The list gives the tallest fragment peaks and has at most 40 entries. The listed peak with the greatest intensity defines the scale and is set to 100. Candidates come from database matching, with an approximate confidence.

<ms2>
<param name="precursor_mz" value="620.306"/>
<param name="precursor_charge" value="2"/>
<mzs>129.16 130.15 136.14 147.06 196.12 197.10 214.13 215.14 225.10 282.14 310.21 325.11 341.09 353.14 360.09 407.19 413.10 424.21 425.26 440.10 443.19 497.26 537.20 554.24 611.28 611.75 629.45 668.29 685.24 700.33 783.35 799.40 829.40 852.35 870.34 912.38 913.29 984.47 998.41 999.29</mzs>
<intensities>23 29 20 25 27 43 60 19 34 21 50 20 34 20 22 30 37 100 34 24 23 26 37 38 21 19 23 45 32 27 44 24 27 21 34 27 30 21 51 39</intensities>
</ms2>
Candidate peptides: {"QLGASDMINYK": "very strong"}
Explained intensity: 67%
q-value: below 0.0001
Protein match: Alcohol dehydrogenase, zinc-binding (Tery_0561, Q118R5)
Order not fixed by the main ion series: Q1-L2, G3-A4
Peak assignments:
136.14  Y immonium
147.06  y1
214.13  a2
225.10  b2-NH3
282.14  b3-NH3
310.21  y2
353.14  b4-NH3
407.19  y3-NH3
424.21  y3
425.26  y3 iso1
440.10  b5-NH3
537.20  y4
554.24  b6-H2O
611.28  p-H2O^2+
668.29  y5
685.24  b7-H2O
783.35  y6
799.40  b8-NH3
852.35  y7-H2O
870.34  y7
912.38  b9-H2O
913.29  b9-NH3
998.41  y9
999.29  y9 iso1

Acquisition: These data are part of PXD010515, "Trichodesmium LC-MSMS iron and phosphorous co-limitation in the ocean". Biological source: Trichodesmium erythraeum IMS101. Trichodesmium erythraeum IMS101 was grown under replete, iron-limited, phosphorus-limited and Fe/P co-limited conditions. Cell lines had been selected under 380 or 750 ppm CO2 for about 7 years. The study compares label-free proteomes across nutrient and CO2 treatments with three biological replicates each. The digestion used trypsin. Analysis was carried out on Orbitrap Fusion. Fragment m/z values are accurate only to about 0.5.